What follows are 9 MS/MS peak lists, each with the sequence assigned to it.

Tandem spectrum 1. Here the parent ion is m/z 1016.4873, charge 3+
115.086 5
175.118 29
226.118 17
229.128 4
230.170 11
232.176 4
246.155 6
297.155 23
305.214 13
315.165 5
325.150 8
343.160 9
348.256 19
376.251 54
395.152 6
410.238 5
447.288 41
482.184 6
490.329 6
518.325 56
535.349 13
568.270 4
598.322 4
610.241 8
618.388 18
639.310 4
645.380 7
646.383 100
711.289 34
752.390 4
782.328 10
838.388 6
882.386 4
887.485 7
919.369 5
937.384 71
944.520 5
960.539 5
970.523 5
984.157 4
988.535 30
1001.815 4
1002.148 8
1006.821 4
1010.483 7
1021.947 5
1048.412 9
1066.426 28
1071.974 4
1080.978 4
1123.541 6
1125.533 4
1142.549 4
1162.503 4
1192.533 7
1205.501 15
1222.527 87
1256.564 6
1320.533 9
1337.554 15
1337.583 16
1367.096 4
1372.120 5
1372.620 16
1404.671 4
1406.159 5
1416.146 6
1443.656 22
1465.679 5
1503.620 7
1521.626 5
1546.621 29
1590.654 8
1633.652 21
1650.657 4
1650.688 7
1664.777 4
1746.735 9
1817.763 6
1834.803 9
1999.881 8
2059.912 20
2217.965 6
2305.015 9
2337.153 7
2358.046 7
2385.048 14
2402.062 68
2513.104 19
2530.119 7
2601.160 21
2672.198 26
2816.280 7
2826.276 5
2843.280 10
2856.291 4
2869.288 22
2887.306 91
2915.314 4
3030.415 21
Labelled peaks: y(1) +R 175.118; y(2) +A 246.155; y(3) +C[+45.9877] 395.152; y(4) +S 482.184; y(5) +Q 610.241; y(6) +T 711.289; y(8) +PE 937.384; y(9) +E 1066.426; y(10) +R 1222.527; y(11) +D 1337.554; y(13)++ +PE 782.328; y(14) +S 1650.688; y(15)++ +L 882.386; y(16) +A 1834.803; y(18) +PQ 2059.912; y(19)++ +T 1080.978; y(20) +G 2217.965; y(21) +S 2305.015; y(22) +P 2402.062; y(23) +Q 2530.119; y(24) +A 2601.160; y(25) +A 2672.198; b(1) +[+304.2071]-A 376.251; b(2) +A 447.288; b(3) +A 518.325; b(4) +Q 646.383; b(7) +PSG 887.485; b(8) +T 988.535; b(20) 2337.153; y(2)-NH3 229.128; y(8)-H2O 919.369; y(9)-H2O 1048.412; y(10)-NH3 1205.501; y(11)-NH3 1320.533; y(13)-NH3 1546.621; y(14)-NH3 1633.652; y(15)-NH3 1746.735; y(16)-NH3 1817.763; y(18)-NH3++ 1021.947; y(19)-H2O++ 1071.974; y(22)-NH3 2385.048; y(22)-H2O++ 1192.533; y(23)-NH3 2513.104; y(23)-H2O++ 1256.564; b(8)-H2O 970.523; b(25)-NH3 2856.291; a(1) 348.256; a(3) 490.329; a(4) 618.388; a(8) 960.539; precursor-H2O+++ 1010.483; internal QP 226.118; internal AQP 297.155; internal PSGT 343.160; internal PQAL 410.238; internal PSGTPQ 568.270; cleaved tag 305.214
Proposed sequence: [+304.2071]-AAAQPSGTPQALSPEDREPETQSC[+45.9877]AR (very likely, 90%)
Protein: UPF0450 protein C17orf58 homolog (Q08AU9)

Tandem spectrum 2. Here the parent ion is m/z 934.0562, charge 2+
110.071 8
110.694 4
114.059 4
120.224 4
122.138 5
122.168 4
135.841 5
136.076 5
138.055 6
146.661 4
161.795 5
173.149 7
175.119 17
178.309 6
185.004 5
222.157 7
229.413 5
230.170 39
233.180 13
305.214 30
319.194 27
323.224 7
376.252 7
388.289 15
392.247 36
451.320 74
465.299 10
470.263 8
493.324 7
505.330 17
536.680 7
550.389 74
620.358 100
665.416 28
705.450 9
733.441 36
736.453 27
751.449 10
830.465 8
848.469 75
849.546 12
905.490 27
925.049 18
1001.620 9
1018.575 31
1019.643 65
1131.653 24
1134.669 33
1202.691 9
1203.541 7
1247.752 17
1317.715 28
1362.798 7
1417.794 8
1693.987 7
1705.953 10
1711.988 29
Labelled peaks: y(1) +K[+304.2071] 451.320; y(2) +V 550.389; y(3) +D 665.416; y(4) +A 736.453; y(7) +GII 1019.643; y(8) +D 1134.669; y(9) +L 1247.752; b(1) +[+304.2071]-S 392.247; b(2) +L 505.330; b(3) +D 620.358; b(4) +L 733.441; b(5) +D 848.469; b(6) +G 905.490; b(7) +I 1018.575; b(8) +I 1131.653; b(9) +A 1202.691; b(10) +D 1317.715; b(5)-H2O 830.465; a(4) 705.450; precursor-H2O++ 925.049; cleaved tag 305.214
Proposed sequence: [+304.2071]-SLDLDGIIADVK[+304.2071] (near certain, 99%)
Bond coverage: 11 of 11
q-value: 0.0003
Protein: Keratin, type II cytoskeletal 7 (Krt7, Q9DCV7)

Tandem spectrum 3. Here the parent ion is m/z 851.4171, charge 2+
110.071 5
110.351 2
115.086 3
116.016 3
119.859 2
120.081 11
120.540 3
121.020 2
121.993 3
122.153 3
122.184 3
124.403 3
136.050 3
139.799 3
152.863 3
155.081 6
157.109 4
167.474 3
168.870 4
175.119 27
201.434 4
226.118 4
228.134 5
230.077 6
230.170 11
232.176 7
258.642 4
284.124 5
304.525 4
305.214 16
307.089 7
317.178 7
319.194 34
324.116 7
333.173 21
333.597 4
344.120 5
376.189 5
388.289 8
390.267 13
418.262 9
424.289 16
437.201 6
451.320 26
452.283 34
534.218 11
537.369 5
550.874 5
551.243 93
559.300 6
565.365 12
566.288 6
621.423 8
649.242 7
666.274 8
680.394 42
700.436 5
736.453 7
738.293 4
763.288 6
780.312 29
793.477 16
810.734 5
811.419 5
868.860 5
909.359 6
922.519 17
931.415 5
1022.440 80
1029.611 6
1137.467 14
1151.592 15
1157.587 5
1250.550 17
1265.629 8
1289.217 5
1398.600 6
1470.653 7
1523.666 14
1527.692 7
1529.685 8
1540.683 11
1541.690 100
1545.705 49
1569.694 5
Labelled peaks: y(1) +R 175.119; y(2) +C[+45.9877] 324.116; y(3) +L 437.201; y(4) +N 551.243; y(5) +D 666.274; y(6) +N 780.312; y(7) +E 909.359; y(8) +L 1022.440; y(9) +D 1137.467; y(10) +I 1250.550; b(1) +[+304.2071]-F 452.283; b(2) +I 565.365; b(3) +D 680.394; b(4) +L 793.477; b(5) +E 922.519; b(7) +ND 1151.592; b(8) +N 1265.629; y(1)-H2O 157.109; y(2)-NH3 307.089; y(4)-NH3 534.218; y(5)-NH3 649.242; y(6)-NH3 763.288; a(1) 424.289; a(2) 537.369; internal NL 228.134; internal ND 230.077; internal NDN 344.120; immonium F 120.081; cleaved tag 305.214
Proposed sequence: [+304.2071]-FIDLENDNLC[+45.9877]R (very likely, 90%)
Protein: Procollagen C-endopeptidase enhancer 2 (Pcolce2, Q8R4W6)

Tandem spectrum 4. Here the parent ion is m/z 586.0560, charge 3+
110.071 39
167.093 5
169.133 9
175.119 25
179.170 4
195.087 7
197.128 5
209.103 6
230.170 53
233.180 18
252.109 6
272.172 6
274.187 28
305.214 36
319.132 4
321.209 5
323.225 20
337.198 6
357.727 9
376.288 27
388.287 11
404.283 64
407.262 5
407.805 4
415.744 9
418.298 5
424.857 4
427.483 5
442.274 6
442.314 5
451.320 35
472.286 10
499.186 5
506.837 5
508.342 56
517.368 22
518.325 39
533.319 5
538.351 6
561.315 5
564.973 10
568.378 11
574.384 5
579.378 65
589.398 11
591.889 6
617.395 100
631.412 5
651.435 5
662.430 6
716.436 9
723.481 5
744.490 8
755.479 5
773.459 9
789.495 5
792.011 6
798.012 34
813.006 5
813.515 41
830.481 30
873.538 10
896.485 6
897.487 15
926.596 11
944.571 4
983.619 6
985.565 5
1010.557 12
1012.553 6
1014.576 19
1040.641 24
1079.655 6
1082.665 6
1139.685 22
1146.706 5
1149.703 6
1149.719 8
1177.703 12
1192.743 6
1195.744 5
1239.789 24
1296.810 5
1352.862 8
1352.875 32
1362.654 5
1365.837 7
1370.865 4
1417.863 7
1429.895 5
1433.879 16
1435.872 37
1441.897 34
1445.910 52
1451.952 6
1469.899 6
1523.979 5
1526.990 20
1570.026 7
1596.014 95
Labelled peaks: y(1) +K[+304.2071] 451.320; y(2)++ +K[+304.2071] 442.314; y(3)++ +E 506.837; y(5)++ +GL 591.889; y(6) +G 1239.789; y(7) +I 1352.875; b(1) +[+304.2071]-V 404.283; b(2) +I 517.368; b(3) +G 574.384; b(4) +G 631.412; b(5) +L 744.490; b(6) +E 873.538; a(1) 376.288; cleaved tag 305.214
Proposed sequence: [+304.2071]-VIGGLEK[+304.2071]K[+304.2071] (near certain, 99%)
Bond coverage: 7 of 7
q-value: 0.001

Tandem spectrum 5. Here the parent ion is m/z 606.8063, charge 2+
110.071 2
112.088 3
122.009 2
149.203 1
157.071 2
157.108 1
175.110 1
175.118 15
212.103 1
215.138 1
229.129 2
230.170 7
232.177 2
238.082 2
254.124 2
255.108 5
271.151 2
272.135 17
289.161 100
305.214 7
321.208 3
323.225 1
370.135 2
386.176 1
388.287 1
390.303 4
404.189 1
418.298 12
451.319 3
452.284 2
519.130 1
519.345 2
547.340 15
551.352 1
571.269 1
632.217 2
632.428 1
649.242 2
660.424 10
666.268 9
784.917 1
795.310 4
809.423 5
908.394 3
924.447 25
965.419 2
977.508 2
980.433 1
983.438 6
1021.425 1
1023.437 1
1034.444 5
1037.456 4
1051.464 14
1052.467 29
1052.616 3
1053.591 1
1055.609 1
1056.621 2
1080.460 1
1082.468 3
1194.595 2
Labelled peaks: y(1) +R 175.118; y(2) +N 289.161; y(3) +D 404.189; y(5) +LC[+45.9877] 666.268; y(6) +E 795.310; b(1) +[+304.2071]-L 418.298; b(2) +E 547.340; b(3) +L 660.424; b(4) +C[+45.9877] 809.423; b(5) +D 924.447; y(1)-H2O 157.108; y(2)-H2O 271.151; y(2)-NH3 272.135; y(3)-H2O 386.176; y(5)-NH3 649.242; a(1) 390.303; a(2) 519.345; a(3) 632.428; immonium R-NH3 112.088; cleaved tag 305.214
Proposed sequence: [+304.2071]-LELC[+45.9877]DNR (very likely, 90%)
Protein: Cytochrome b-c1 complex subunit 6, mitochondrial (Uqcrh, P99028)

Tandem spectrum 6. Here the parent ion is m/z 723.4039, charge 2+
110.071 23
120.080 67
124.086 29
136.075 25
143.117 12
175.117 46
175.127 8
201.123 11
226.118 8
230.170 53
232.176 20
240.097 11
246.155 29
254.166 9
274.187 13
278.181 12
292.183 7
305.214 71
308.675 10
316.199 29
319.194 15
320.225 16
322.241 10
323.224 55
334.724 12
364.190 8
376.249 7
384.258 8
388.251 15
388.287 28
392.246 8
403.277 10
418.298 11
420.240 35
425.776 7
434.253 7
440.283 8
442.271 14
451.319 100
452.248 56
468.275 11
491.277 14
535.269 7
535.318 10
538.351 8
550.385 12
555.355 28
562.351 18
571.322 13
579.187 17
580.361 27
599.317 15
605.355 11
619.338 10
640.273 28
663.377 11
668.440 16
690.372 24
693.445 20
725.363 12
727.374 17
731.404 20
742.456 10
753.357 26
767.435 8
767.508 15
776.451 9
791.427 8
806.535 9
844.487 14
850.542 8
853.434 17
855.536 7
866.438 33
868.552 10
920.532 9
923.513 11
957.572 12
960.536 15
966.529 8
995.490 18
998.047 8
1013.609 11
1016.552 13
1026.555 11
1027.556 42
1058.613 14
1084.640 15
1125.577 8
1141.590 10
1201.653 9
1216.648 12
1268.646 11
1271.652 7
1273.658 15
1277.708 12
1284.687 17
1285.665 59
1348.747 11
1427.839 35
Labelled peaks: y(1) +K[+304.2071] 451.319; y(2) +E 580.361; y(3) +I 693.445; y(4) +I 806.535; y(6) +AC[+45.9877] 1026.555; b(1) +[+304.2071]-D 420.240; b(2) +A 491.277; b(3) +C[+45.9877] 640.273; b(4) +I 753.357; b(5) +I 866.438; b(6) +E 995.490; y(2)-H2O 562.351; a(1) 392.246; a(4) 725.363; cleaved tag 305.214
Proposed sequence: [+304.2071]-DAC[+45.9877]IIEK[+304.2071] (very likely, 90%)
Protein: Cytochrome c oxidase copper chaperone (Cox17, P56394)

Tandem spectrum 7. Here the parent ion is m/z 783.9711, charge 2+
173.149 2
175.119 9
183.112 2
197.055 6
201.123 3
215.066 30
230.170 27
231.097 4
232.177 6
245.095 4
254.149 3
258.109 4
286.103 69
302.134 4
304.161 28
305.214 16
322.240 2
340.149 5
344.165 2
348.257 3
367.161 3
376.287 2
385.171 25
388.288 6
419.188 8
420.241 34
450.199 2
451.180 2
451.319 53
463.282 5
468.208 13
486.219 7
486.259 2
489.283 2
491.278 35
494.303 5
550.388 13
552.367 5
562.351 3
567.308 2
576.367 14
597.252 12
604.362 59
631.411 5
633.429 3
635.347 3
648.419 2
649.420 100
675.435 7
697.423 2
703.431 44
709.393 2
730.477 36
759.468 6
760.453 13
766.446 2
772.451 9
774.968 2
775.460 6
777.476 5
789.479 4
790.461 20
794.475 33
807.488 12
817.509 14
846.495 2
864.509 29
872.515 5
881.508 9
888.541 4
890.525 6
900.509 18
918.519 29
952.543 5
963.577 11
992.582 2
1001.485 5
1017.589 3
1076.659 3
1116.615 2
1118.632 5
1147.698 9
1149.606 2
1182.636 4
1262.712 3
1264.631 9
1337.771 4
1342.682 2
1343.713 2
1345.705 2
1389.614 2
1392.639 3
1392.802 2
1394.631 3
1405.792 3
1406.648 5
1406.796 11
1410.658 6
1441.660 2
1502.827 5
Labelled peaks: y(1) +K[+304.2071] 451.319; y(2) +T 552.367; y(3) +P 649.420; y(4) +Q 777.476; y(5) +S 864.509; y(6) +V 963.577; y(7) +L 1076.659; y(8) +A 1147.698; b(1) +[+304.2071]-D 420.241; b(2) +A 491.278; b(3) +L 604.362; b(4) +V 703.431; b(5) +S 790.461; b(6) +Q 918.519; b(8) +PT 1116.615; y(3)-H2O 631.411; y(4)-H2O 759.468; y(4)-NH3 760.453; y(5)-H2O 846.495; b(5)-H2O 772.451; b(6)-H2O 900.509; a(2) 463.282; a(3) 576.367; a(4) 675.435; a(6) 890.525; precursor-H2O++ 774.968; precursor-NH3++ 775.460; cleaved tag 305.214
Proposed sequence: [+304.2071]-DALVSQPTK[+304.2071] (near certain, 99%)
Bond coverage: 8 of 8
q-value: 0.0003
Protein: Collagen alpha-1(XIV) chain (Col14a1, Q80X19)

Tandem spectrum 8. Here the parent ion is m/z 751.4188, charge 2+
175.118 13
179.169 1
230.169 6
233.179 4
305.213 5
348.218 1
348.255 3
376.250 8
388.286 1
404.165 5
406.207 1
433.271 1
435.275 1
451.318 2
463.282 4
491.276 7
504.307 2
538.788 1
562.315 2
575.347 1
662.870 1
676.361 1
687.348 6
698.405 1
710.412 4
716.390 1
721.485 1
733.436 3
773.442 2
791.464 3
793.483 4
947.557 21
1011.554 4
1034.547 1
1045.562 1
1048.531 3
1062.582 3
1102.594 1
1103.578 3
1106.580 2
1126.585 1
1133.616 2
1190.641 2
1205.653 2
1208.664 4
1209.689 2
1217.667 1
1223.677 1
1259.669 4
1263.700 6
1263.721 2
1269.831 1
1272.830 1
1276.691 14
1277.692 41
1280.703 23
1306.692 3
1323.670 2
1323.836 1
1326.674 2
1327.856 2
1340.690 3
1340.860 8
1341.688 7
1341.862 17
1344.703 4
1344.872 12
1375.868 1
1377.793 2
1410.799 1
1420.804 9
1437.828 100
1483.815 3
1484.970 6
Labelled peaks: y(1) +R 175.118; y(4) +AK[+304.2071]D 793.483; y(6) +AM[+15.9949] 1011.554; y(7) +D 1126.585; b(1) +[+304.2071]-A 376.250; b(2) +D 491.276; b(3) +A 562.315; y(6)-CH4SO 947.557; y(7)-CH4SO 1062.582; b(5)-CH4SO 716.390; b(7)-CH4SO 1263.721; a(1) 348.255; a(2) 463.282; cleaved tag 305.213
Proposed sequence: [+304.2071]-ADAM[+15.9949]AK[+304.2071]DR (very likely, 90%)
Bond coverage: 5 of 7
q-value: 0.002
Protein: Moesin (Msn, P26041)

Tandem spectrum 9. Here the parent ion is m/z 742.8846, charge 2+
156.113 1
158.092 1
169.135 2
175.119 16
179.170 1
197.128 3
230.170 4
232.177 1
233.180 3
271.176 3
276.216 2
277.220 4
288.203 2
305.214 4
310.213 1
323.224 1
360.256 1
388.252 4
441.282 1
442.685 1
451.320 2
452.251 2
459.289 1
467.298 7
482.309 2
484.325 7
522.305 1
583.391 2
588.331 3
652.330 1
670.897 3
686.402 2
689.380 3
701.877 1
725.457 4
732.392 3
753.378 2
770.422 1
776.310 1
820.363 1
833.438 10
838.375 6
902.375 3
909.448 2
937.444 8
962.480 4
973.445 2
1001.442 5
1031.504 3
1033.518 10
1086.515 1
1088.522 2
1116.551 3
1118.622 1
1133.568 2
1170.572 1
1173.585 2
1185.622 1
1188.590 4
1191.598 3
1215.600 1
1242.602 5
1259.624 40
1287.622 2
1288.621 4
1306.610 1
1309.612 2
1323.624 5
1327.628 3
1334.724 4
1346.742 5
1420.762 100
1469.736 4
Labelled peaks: y(1) +R 175.119; y(2) +L 288.203; y(4) +PV 484.325; y(5) +V 583.391; y(6) +C[+45.9877] 732.392; y(7) +T 833.438; y(8) +E 962.480; y(9) +A 1033.518; b(1) +[+304.2071]-M[+15.9949] 452.251; b(3) +AE 652.330; b(4) +T 753.378; b(5) +C[+45.9877] 902.375; b(6) +V 1001.442; y(1)-NH3 158.092; y(2)-NH3 271.176; y(4)-NH3 467.298; b(2)-CH4SO 459.289; b(3)-CH4SO 588.331; b(4)-CH4SO 689.380; b(5)-CH4SO 838.375; b(6)-CH4SO 937.444; b(8)-CH4SO 1133.568; a(6) 973.445; internal PVL 310.213; cleaved tag 305.214
Proposed sequence: [+304.2071]-M[+15.9949]AETC[+45.9877]VPVLR (very likely, 90%)
Protein: Uromodulin (Umod, Q91X17)

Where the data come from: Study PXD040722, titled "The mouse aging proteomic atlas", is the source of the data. The origin of the sample is Mus musculus. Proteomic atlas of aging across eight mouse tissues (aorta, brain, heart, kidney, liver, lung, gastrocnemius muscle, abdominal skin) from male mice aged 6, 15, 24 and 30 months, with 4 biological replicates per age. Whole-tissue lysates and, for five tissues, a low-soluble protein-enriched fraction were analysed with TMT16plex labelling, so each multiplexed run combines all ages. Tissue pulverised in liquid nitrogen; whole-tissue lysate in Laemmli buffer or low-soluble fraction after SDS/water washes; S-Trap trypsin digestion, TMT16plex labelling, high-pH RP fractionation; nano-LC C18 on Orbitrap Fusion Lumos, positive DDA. The enzyme used for digestion was trypsin. The instrument used was Orbitrap Fusion Lumos.